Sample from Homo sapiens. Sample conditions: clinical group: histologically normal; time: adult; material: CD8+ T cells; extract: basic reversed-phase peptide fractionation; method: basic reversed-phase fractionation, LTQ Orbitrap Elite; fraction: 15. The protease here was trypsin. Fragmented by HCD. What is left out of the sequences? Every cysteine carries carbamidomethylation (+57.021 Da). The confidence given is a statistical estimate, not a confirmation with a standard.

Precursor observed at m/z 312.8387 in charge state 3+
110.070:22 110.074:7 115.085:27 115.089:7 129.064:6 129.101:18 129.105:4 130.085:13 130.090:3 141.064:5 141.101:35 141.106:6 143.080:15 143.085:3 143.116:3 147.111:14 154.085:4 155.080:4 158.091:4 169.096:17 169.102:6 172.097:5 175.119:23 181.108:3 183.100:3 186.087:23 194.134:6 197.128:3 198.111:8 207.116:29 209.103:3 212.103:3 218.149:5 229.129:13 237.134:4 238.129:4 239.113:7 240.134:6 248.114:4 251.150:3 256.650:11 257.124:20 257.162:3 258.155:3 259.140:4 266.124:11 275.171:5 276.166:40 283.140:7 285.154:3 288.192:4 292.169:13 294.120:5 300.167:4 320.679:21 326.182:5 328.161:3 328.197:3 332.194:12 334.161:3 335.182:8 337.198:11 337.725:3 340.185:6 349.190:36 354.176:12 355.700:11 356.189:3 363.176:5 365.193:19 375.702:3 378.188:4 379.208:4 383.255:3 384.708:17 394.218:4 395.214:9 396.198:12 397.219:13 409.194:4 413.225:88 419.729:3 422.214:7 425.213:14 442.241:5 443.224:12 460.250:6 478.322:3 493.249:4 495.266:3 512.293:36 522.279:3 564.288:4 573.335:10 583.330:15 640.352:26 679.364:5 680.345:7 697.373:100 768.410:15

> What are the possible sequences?
PAAGGAVHTR [secure]

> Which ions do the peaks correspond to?
697.373 y7; 413.225 y3; 276.166 y2; 349.190 y7++; 512.293 y4; 141.101 a2; 207.116 y3++; 115.085 int(AA-CO); 640.352 y6; 186.087 int(AGG); 175.119 y1; 110.070 immonium H; 320.679 y6++; 257.124 int(AAGG); 365.193 int(GAVH); 384.708 y8++; 169.096 b2; 768.410 y8; 583.330 y5; 143.080 int(AA); 425.213 b6; 292.169 y5++; 397.219 a6; 396.198 y3-NH3; 354.176 b5; 256.650 y4++; 395.214 y3-H2O; 198.111 y3-H2O++; 239.113 int(HT); 680.345 y7-NH3; 340.185 y7-H2O++; 240.134 b3; 129.064 int(AG); 679.364 y7-H2O; 326.182 a5; 259.140 y2-NH3; 237.134 int(VH); 158.091 y1-NH3; 375.702 y8-H2O++; 285.154 int(GGAV); 495.266 y4-NH3; 258.155 y2-H2O